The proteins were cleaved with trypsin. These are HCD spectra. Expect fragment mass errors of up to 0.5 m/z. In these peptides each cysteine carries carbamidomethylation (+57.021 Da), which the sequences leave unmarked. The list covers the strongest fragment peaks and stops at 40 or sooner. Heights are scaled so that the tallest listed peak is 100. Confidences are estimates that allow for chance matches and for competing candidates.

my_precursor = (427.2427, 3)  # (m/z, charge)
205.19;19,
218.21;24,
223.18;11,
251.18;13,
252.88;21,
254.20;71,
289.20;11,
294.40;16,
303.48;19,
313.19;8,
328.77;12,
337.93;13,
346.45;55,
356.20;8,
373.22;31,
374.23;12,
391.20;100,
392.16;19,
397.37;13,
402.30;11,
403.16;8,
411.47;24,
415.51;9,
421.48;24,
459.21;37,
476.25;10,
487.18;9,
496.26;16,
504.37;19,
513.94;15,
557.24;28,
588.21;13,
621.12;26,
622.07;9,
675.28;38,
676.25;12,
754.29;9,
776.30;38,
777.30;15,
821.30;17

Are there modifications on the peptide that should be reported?
None to report.

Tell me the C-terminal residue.
Lysine, K.

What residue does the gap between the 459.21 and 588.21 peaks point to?
Subtraction gives 129.00, which matches the residue mass of glutamate (E) (129.04).

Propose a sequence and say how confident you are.
1. RPHLTSELGAAK 99%

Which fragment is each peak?
218.21	y(2)+
289.20	y(3)+
459.21	y(5)+
588.21	y(6)+
675.28	y(7)+
776.30	y(8)+
513.94	y(10)++
254.20	b(2)+
391.20	b(3)+
504.37	b(4)+
252.88	b(4)++
303.48	b(5)++
821.30	b(7)+
411.47	b(7)++
496.26	b(9)++
373.22	b(3)-H2O+
402.30	b(7)-H2O++
346.45	y(4)+ or b(6)++
487.18	b(4)-NH3+ or b(9)-H2O++
421.48	parent-H2O+++
392.16	b(3)+ 13C
676.25	y(7)+ 13C
777.30	y(8)+ 13C

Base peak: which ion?
m/z: 391.20 | Ion: b(3)+ | Description: the first 3 residues (RPH), charge 1+

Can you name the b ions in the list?
b2, b3, b4, b5, b7 and b9.